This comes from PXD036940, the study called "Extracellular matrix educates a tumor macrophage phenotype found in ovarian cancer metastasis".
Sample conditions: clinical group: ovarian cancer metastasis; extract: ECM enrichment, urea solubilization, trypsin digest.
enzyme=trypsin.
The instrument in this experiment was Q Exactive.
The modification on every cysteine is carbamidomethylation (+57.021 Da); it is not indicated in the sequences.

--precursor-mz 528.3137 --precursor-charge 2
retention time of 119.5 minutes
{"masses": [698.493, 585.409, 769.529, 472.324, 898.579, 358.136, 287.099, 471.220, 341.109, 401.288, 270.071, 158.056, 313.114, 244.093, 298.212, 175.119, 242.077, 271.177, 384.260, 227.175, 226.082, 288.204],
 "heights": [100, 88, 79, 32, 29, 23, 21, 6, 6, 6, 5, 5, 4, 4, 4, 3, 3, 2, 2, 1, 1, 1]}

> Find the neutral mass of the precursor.
From (m/z − 1.00728) × 2 we get 1054.613 Da.

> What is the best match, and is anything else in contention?
(+43.01)-NEALIALLR
Reliability: very likely
Other possibilities: n/a

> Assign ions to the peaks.
  158.056 b1
  175.119 y1
  227.175 int(LI)
  270.071 b2-NH3
  271.177 y2-NH3
  287.099 b2
  288.204 y2
  298.212 int(ALI)
  341.109 b3-NH3
  358.136 b3
  384.260 y3-NH3
  401.288 y3
  471.220 b4
  472.324 y4
  585.409 y5
  698.493 y6
  769.529 y7
  898.579 y8

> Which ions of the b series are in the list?
b1, b2, b3 and b4.

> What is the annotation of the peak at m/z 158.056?
The annotation at m/z 158.056 is b1, which stands for the first residue (N), charge 1+.